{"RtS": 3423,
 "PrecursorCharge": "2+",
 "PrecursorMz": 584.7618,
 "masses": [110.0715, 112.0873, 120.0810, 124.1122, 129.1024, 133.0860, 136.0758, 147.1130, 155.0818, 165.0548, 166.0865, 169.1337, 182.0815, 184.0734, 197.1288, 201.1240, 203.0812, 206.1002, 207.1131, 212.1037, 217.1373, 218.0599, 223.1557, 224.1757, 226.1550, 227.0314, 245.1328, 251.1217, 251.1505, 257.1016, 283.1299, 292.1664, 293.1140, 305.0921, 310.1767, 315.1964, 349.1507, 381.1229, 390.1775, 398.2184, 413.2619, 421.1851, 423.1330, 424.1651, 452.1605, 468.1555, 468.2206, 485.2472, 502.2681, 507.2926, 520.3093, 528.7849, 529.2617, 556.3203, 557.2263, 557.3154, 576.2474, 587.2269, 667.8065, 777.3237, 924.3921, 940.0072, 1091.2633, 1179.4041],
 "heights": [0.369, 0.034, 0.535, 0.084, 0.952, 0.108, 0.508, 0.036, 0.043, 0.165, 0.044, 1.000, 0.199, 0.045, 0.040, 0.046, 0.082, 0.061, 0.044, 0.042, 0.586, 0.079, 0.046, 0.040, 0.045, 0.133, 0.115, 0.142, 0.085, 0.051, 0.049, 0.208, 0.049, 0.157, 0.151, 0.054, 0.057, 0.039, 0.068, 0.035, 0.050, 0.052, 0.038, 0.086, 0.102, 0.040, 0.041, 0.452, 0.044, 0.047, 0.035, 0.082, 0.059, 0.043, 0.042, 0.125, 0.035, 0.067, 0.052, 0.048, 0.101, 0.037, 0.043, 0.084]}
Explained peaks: 217.1373 a2 | 120.0810 immonium F | 136.0758 immonium Y | 292.1664 y2-H2O | 182.0815 y1 | 305.0921 int(SNC) | 310.1767 y2 | 245.1328 b2 | 452.1605 int(FSNC) | 924.3921 y7 | 349.1507 int(FSN) | 777.3237 y6 | 468.1555 int(SNCY) | 381.1229 int(NCY) | 576.2474 y4
Top hit: LMFSNCYKY (prob. 99%)
Modifications: none
Molecular formula: C54H77N11O14S2
Calculated mass: 1167.5093 Da
Mass error: -0.2 ppm
Matched intensity: 34%
Backbone bonds with an ion: 5 of 8
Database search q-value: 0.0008

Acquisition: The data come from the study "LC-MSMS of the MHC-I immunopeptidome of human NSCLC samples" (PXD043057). The biological material was derived from Homo sapiens. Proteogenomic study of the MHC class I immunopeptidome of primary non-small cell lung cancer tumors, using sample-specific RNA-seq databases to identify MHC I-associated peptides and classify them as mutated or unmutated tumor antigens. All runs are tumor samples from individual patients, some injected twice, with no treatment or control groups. Recorded for this sample: material: lung tumor tissue; clinical group: non-small cell lung carcinoma; extract: MHC class I immunoprecipitation (W6/32), eluted peptides. Digestion: none; peptides measured without protease treatment. Analysis was carried out on orbitrap.